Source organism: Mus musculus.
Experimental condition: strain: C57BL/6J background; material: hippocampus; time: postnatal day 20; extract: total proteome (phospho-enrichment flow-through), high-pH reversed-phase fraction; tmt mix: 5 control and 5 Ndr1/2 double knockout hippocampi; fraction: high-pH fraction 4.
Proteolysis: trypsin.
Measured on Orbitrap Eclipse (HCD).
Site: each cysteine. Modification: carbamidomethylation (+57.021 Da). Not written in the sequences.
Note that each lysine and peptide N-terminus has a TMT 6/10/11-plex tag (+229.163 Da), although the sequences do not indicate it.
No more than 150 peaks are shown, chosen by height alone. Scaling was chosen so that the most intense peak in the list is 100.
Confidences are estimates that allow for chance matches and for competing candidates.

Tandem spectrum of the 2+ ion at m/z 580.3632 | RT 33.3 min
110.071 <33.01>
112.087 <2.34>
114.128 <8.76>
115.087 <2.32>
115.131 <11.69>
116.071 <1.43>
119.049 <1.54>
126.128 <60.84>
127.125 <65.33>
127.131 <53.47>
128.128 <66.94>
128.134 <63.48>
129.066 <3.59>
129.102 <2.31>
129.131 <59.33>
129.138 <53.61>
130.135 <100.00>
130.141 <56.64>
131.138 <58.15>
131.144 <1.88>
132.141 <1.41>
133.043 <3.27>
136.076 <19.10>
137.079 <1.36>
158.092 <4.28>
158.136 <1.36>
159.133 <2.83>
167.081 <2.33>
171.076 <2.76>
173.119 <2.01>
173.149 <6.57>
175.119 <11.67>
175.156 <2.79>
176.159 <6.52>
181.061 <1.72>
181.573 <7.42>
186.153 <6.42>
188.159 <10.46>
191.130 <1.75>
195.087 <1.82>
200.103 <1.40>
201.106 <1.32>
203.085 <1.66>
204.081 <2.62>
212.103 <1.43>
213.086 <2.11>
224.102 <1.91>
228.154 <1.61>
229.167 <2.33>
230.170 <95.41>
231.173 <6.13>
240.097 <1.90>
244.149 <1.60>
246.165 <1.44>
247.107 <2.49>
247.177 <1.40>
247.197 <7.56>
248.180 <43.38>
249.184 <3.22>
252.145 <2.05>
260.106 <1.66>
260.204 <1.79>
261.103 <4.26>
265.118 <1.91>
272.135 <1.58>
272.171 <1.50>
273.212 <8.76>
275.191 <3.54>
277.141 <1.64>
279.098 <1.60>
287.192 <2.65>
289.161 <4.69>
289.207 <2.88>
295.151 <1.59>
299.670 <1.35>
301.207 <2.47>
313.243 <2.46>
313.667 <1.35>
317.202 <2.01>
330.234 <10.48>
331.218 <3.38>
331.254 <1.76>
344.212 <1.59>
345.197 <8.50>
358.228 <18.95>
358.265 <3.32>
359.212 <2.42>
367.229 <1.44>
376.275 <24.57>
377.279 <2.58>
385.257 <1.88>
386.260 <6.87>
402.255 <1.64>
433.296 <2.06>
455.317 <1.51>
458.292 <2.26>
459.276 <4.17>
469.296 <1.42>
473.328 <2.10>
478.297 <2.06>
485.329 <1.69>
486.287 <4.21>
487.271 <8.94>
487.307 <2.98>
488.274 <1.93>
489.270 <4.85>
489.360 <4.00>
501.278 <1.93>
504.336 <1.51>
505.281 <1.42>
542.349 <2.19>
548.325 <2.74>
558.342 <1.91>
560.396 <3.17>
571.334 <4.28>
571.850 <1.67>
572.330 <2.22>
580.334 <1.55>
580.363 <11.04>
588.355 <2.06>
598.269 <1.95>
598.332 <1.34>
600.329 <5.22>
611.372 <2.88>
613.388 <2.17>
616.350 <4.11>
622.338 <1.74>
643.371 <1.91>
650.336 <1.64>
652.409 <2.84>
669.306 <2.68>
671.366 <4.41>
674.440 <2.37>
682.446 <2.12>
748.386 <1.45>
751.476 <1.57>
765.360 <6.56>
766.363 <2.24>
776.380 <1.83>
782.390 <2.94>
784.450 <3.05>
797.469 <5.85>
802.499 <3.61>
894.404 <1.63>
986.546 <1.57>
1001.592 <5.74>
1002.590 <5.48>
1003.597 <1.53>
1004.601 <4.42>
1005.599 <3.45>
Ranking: {"AGQNALK": 0.99}
Chemical formula: C45[13C]8H92N12[15N]2O14 | Error: -0.7 ppm | Bonds covered: 6 of 6 | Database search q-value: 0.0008 | Source protein: Guanine nucleotide exchange protein SMCR8 (Smcr8, Q3UMB5) | Taxon: Mus musculus
Peaks accounted for: {"126.128": "tag reporter", "127.125": "tag reporter", "127.131": "tag reporter", "128.128": "tag reporter", "128.134": "tag reporter", "129.131": "tag reporter", "129.138": "tag reporter", "130.135": "tag reporter", "130.141": "tag reporter", "131.138": "tag reporter", "131.144": "tag reporter", "132.141": "tag reporter isotope", "230.170": "intact tag", "231.173": "intact tag isotope", "273.212": "a1", "301.207": "b1", "330.234": "a2", "358.228": "b2", "358.265": "y1-H2O", "376.275": "y1", "377.279": "y1 isotope", "458.292": "a3", "486.287": "b3", "489.360": "y2", "560.396": "y3", "571.850": "precursor-NH3++", "580.363": "precursor++", "600.329": "b4", "643.371": "a5", "671.366": "b5", "674.440": "y4", "784.450": "b6", "802.499": "y5"}
Probably mixed in: GVTECYECHPKPTQR/4 at m/z 580.79, with y1 175.119, b2 386.260, b3 487.307, y4 501.278, b4 616.350, b5 776.380